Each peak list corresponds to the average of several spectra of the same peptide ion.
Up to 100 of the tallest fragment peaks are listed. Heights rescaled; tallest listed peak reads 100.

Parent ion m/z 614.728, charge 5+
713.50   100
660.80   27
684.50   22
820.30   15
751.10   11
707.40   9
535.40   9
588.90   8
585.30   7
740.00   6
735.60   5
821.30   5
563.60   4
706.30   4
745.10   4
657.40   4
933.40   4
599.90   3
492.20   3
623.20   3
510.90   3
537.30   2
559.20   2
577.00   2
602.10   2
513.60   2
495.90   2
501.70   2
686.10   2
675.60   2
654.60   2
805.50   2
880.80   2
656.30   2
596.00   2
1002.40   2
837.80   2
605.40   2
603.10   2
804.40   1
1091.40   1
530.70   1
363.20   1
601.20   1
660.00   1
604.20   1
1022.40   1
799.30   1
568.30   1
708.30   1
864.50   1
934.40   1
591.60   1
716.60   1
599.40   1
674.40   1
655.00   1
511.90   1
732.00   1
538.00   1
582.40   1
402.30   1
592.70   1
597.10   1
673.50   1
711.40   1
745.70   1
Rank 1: LPCVEDYLSAILNRLCVLHEKTPVSEK [0.90]
Modified residues: none
Elemental formula: C136H225N35O41S2
Matched intensity: 60%
Bond coverage: 6 of 26
Species: Rattus norvegicus
Ion assignments:
- y5, 559.20
- y17+++, 660.80
- y18+++, 684.50
- y19+++, 713.50
- y20+++, 751.10
- b6, 657.40
- b7, 820.30
- b13-H2O++ or y19-H2O+++, 707.40
- b7 iso1, 821.30

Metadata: Sample species: Rattus norvegicus. The technique used to fragment the peptides was CID. Fragments were measured at unit resolution, so match them within 0.5 m/z.